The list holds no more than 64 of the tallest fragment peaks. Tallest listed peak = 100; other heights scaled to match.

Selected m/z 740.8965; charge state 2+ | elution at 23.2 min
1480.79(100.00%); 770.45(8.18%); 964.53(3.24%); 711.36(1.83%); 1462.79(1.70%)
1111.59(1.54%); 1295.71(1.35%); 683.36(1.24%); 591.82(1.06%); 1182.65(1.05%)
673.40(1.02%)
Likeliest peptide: GGAIAFGHPLGVTGAR
Probability correct: 0.90
Modified residues: none | Formula: C66H105N21O18 | Error: -10.9 ppm | Bonds covered: 6 of 15 | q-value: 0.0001 | Protein match: acetyl-CoA C-acyltransferase (PDIGIT_LOCUS3605, A0A9W4U690) | Location: 403-418 | Measured neutral mass: 1479.778 Da | Residues whose order the peaks leave open: G1-A3, G7-H8, L10-R16
Peak labels:
1480.79,parent+
770.45,y8+
964.53,y10+
711.36,b8+
1111.59,y11+
1295.71,y13+
683.36,a8+
591.82,y12++
1182.65,y12+
673.40,y7+

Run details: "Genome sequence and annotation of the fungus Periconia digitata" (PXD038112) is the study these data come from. Source organism: Periconia digitata. Digest: trypsin. Tandem mass spectra were obtained on timsTOF Pro.